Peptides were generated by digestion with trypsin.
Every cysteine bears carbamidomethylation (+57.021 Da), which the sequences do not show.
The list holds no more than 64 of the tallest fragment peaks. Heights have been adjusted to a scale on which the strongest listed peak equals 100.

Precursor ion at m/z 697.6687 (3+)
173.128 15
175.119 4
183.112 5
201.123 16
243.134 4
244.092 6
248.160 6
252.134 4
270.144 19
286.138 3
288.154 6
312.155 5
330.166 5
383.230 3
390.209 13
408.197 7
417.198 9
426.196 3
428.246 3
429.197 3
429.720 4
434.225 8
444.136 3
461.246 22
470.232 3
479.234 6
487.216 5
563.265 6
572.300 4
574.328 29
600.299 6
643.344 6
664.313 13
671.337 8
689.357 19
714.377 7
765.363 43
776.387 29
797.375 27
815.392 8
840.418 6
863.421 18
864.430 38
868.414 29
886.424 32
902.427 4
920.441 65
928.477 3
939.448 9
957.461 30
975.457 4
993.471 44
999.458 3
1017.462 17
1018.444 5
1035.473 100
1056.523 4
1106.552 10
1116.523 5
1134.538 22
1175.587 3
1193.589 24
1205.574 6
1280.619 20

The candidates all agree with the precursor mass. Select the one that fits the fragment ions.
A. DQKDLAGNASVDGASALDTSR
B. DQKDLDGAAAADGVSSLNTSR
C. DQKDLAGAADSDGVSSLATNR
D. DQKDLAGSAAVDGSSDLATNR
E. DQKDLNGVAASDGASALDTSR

D

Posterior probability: 99%
Peak identities: 175.119 [y1], 244.092 [b2], 286.138 [int(AVD)], 390.209 [y3], 408.197 [b8^2], 461.246 [y4], 470.232 [b10-H2O^2], 479.234 [b10^2], 487.216 [b4], 572.300 [a5], 574.328 [y5], 600.299 [b5], 643.344 [a6], 671.337 [b6], 689.357 [y6], 776.387 [y7], 797.375 [b8-H2O], 815.392 [b8], 863.421 [y8], 868.414 [b9-H2O], 886.424 [b9], 902.427 [y9-H2O], 920.441 [y9], 939.448 [b10-H2O], 957.461 [b10], 1017.462 [y10-H2O], 1018.444 [y10-NH3], 1035.473 [y10], 1056.523 [b11], 1116.523 [y11-H2O], 1134.538 [y11], 1205.574 [y12]
Probably co-isolated: ISSLEVTTEGETK, charge 2, m/z 697.36; its peaks: 201.123 [b2], 248.160 [y2], 288.154 [b3], 434.225 [y4], 563.265 [y5], 664.313 [y6], 765.363 [y7], 864.430 [y8], 993.471 [y9], 1106.552 [y10], 1193.589 [y11], 1280.619 [y12]